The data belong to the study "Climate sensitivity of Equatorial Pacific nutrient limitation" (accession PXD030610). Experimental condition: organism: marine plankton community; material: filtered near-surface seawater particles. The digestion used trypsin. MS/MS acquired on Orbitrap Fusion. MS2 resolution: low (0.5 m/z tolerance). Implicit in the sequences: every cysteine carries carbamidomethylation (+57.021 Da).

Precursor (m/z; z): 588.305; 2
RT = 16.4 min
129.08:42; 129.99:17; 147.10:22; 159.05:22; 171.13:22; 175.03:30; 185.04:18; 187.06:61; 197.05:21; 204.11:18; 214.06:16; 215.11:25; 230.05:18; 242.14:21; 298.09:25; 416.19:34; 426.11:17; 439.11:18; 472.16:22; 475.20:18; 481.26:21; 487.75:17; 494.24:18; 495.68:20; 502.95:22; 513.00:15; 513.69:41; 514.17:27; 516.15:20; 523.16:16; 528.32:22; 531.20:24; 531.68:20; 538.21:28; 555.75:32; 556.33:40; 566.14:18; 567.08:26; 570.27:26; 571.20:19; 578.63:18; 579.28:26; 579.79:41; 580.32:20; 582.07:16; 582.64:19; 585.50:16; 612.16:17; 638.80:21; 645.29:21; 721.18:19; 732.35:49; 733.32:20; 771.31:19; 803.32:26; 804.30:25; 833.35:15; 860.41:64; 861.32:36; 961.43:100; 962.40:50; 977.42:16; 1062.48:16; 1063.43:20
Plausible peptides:
1. ITTGASNDLQR - 99%
Calculated mass: 1174.5942 Da
Backbone bonds with an ion: 7 of 10
Neutral mass: 1174.595 Da
Residues the ladder does not order: S6-D8, L9-Q10
Fragment matches:
- y1, 175.03
- y3, 416.19
- y6, 732.35
- y7, 803.32
- y8, 860.41
- y9, 961.43
- y9++, 481.26
- y10, 1062.48
- y10++, 531.68
- b2, 215.11
- y4-NH3, 514.17
- b2-H2O, 197.05
- b3-H2O, 298.09
- b5-H2O, 426.11
- a2, 187.06
- y4 or b6, 531.20
- y5 or b7, 645.29
- precursor-H2O++, 579.28
- y6 isotope, 733.32
- y8 isotope, 861.32
- y9 isotope, 962.40